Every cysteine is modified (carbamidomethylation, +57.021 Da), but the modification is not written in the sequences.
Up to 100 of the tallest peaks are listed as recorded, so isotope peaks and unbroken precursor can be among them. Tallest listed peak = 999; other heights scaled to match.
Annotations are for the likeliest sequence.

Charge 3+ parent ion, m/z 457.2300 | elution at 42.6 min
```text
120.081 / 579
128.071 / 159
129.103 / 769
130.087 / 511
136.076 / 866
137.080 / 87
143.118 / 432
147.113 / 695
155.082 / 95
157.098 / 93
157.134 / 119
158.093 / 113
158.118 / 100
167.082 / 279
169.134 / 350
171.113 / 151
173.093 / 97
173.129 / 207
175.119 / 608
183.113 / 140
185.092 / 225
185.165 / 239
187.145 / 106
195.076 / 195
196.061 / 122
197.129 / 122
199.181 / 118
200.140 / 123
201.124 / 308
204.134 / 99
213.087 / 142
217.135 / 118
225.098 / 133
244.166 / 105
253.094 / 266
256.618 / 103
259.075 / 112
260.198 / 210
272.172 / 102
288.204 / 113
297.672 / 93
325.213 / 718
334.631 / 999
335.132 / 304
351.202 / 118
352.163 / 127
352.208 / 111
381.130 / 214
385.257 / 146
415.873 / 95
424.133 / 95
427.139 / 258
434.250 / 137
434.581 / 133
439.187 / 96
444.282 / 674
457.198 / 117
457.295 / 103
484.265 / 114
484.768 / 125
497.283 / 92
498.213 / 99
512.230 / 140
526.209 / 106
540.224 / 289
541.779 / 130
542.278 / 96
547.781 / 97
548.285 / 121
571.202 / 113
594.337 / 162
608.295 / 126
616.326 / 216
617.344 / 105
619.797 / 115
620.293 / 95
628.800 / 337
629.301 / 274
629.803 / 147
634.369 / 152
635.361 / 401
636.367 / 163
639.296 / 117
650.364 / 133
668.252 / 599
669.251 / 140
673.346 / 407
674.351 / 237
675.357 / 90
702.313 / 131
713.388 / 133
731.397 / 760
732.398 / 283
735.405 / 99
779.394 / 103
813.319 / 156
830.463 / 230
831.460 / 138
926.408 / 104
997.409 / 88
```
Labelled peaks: 147.113: y1 | 260.198: y2 | 444.282: y4 | 731.397: y7 | 830.463: y8 | 484.265: y9++ | 541.779: y10++ | 157.098: b1 | 540.224: b4 | 639.296: b5 | 926.408: b8 | 512.230: b9++ | 130.087: y1-NH3 | 713.388: y7-H2O | 129.103: a1 | 352.163: int(DHV) | 484.768: y9++ isotope | 542.278: y10++ isotope | 732.398: y7 isotope | 831.460: y8 isotope
Match: (+43.01)-LMDHVGTEPSIK
Conf.: 99%
Chemical formula: C58H96N16O20S
Precursor mass error: -1.9 ppm
Matched intensity: 26%
Backbone bonds with an ion: 9 of 11
Source protein: Dolichyl-diphosphooligosaccharide--protein glycosyltransferase subunit 2 (RPN2, P04844)
Residues: 218-229
Organism: Homo sapiens

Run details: The analysed material came from Homo sapiens. The sample: run type: fraction series; strain: HEK293; material: cells; dose: 250 µg peptide; fraction: 04. The peptides result from digestion with trypsin. Precursors were fragmented using HCD.